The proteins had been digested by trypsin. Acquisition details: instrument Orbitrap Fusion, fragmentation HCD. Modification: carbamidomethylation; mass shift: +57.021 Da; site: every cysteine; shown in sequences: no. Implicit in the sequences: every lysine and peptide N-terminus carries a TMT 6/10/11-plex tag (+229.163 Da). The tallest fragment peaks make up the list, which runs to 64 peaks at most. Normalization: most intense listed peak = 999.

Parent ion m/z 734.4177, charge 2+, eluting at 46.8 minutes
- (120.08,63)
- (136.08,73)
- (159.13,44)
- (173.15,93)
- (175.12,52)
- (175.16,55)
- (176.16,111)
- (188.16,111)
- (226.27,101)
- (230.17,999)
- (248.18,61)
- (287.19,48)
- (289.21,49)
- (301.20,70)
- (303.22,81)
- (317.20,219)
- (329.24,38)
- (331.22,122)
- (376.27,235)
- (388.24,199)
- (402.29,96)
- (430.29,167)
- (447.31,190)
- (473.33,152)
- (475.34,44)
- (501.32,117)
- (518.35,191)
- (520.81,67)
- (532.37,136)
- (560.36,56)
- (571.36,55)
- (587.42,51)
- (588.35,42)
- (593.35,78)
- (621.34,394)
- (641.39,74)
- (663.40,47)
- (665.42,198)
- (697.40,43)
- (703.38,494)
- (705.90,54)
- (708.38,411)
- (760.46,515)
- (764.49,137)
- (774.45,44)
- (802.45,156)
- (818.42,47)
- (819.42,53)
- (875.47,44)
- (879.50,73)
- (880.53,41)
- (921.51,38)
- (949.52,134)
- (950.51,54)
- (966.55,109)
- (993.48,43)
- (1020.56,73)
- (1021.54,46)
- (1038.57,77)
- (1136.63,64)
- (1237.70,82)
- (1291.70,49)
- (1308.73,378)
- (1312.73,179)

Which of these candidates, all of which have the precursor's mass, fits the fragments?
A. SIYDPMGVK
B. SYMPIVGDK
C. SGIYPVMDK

SIYDPMGVK, candidate A. Ion types: b and y; matched: 12 for A, 2 for B and 2 for C.

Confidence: 99%
Explained peaks: 136.08 Imm-Y | 230.17 tag ion | 289.21 a1 | 317.20 b1 | 376.27 y1 | 402.29 a2 | 430.29 b2 | 475.34 y2 | 532.37 y3 | 593.35 b3 | 663.40 y4 | 708.38 b4 | 760.46 y5 | 875.47 y6 | 993.48 b7 | 1020.56 y7-H2O | 1021.54 y7-NH3 | 1038.57 y7